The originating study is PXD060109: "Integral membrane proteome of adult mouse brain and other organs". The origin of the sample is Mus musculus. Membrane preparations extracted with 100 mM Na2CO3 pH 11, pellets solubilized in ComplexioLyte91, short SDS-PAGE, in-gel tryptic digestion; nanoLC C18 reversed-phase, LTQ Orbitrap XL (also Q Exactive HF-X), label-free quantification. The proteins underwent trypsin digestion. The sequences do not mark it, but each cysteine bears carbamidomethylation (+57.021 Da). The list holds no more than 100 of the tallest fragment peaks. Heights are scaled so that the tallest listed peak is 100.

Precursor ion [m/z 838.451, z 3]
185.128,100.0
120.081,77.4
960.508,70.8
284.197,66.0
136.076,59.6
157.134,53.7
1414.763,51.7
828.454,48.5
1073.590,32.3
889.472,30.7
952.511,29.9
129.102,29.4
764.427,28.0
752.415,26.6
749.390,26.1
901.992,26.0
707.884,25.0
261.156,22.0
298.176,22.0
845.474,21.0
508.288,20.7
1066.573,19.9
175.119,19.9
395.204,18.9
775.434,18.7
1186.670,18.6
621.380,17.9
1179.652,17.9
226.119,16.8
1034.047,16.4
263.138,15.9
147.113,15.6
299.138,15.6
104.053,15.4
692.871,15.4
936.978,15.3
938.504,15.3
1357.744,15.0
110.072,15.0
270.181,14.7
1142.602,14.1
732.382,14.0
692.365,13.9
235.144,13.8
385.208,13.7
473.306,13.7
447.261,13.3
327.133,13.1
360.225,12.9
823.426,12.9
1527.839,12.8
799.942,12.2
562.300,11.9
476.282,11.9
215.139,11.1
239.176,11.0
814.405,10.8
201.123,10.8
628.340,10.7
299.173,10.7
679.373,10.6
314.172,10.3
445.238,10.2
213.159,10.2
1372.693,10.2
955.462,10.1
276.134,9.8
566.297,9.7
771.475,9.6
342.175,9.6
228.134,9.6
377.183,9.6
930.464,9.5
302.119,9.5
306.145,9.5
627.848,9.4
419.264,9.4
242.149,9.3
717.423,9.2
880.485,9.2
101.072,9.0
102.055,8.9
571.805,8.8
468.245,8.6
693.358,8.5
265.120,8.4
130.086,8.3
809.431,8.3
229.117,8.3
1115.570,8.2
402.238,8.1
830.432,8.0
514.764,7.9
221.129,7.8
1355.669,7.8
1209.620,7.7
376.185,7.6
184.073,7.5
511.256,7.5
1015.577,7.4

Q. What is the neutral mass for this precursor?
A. It comes to 2512.331 Da, via (m/z − 1.00728) × 3.

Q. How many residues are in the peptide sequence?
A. Length: 23 residues.

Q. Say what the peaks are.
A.
* 175.12 = y1
* 395.20 = y3
* 508.29 = y4
* 621.38 = y5
* 752.42 = y6
* 889.47 = y7
* 445.24 = y7^2
* 960.51 = y8
* 1073.59 = y9
* 1186.67 = y10
* 1357.74 = y12
* 679.37 = y12^2
* 1414.76 = y13
* 707.88 = y13^2
* 1527.84 = y14
* 764.43 = y14^2
* 799.94 = y15^2
* 828.45 = y16^2
* 901.99 = y17^2
* 952.51 = y18^2
* 1034.05 = y19^2
* 1115.57 = y20^2
* 185.13 = b2
* 284.20 = b3
* 447.26 = b4
* 693.36 = b6-H2O
* 157.13 = a2
* 419.26 = a4
* 213.16 = int. LV
* 228.13 = int. NL
* 235.14 = int. VY-CO
* 242.15 = int. GAL
* 263.14 = int. VY
* 265.12 = int. YT
* 276.13 = int. FGA
* 299.14 = int. YY-CO
* 299.17 = int. GALG
* 306.15 = int. TFG
* 327.13 = int. YY
* 342.18 = int. LGGN
* 377.18 = int. TFGA
* 104.05 = Imm-M
* 110.07 = Imm-H
* 120.08 = Imm-F
* 136.08 = Imm-Y

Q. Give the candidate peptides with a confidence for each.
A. ALVYYTFGALGGNLIAHMILGYR - 0.99

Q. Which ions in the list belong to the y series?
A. y1, y3, y4, y5, y6, y7, y8, y9, y10, y12, y13, y14, y15, y16, y17, y18, y19 and y20.